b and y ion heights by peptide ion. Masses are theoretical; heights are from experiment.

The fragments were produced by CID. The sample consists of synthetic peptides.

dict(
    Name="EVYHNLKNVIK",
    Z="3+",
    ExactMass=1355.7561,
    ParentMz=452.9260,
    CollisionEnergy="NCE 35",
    msms=[(130.602,60,"y2^2"),(147.113,190,"y1"),(229.118,80,"b2"),(260.197,60,"y2"),(301.205,50,"y5^2"),(357.747,70,"y6^2"),(359.265,40,"y3"),(414.769,360,"y7^2"),(473.308,220,"y4"),(483.298,960,"y8^2"),(549.291,40,"b9^2"),(564.830,1000,"y9^2"),(601.403,60,"y5"),(605.833,400,"b10^2"),(614.364,40,"y10^2"),(643.283,10,"b5"),(714.487,10,"y6"),(756.367,20,"b6"),(828.530,20,"y7")]
)

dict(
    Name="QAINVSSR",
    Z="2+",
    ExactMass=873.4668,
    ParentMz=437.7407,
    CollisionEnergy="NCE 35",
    msms=[(175.119,60,"y1"),(200.103,40,"b2"),(262.151,110,"y2"),(281.651,30,"y5^2"),(313.187,80,"b3"),(338.193,130,"y6^2"),(349.183,1000,"y3"),(427.230,20,"b4"),(448.251,230,"y4"),(526.298,20,"b5"),(562.294,320,"y5"),(675.378,130,"y6"),(700.362,10,"b7")]
)

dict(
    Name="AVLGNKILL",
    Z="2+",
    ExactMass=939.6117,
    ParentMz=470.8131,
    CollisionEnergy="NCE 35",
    msms=[(171.113,260,"b2"),(245.186,240,"y2"),(284.197,180,"b3"),(341.218,50,"b4"),(348.724,40,"b7^2"),(358.270,60,"y3"),(385.760,700,"y7^2"),(405.266,590,"b8^2"),(435.295,50,"y8^2"),(455.261,70,"b5"),(486.365,10,"y4"),(583.356,60,"b6"),(600.408,90,"y5"),(657.429,470,"y6"),(696.440,510,"b7"),(770.513,890,"y7"),(809.524,1000,"b8")]
)

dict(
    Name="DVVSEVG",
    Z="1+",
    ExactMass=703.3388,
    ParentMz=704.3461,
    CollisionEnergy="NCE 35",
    msms=[(314.171,30,"b3"),(391.182,40,"y4"),(401.203,20,"b4"),(490.251,30,"y5"),(530.246,240,"b5"),(629.314,1000,"b6")]
)

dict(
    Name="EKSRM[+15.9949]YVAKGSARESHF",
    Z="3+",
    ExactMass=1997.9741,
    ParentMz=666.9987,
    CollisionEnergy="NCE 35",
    msms=[(303.145,50,"y2"),(390.177,100,"y3"),(445.709,150,"y8^2"),(491.245,100,"b8^2"),(501.278,100,"b4"),(509.757,100,"y9^2"),(545.275,150,"y10^2"),(555.292,450,"b9^2"),(583.803,500,"b10^2"),(594.810,50,"y11^2"),(627.319,150,"b11^2"),(740.888,150,"b13^2"),(746.358,100,"y6"),(805.409,300,"b14^2"),(833.390,200,"y7"),(848.925,100,"b15^2"),(871.426,150,"y15^2"),(890.411,1000,"y8"),(910.445,150,"b7"),(917.455,450,"b16^2"),(981.482,250,"b8"),(1018.506,200,"y9"),(1089.544,150,"y10")]
)

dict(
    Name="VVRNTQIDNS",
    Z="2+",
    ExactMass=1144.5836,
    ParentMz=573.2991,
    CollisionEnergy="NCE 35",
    msms=[(199.144,30,"b2"),(220.093,140,"y2"),(335.120,230,"y3"),(355.245,110,"b3"),(406.243,40,"b7^2"),(448.204,320,"y4"),(463.756,190,"b8^2"),(469.288,50,"b4"),(474.231,20,"y8^2"),(520.778,1000,"b9^2"),(523.765,30,"y9^2")]
)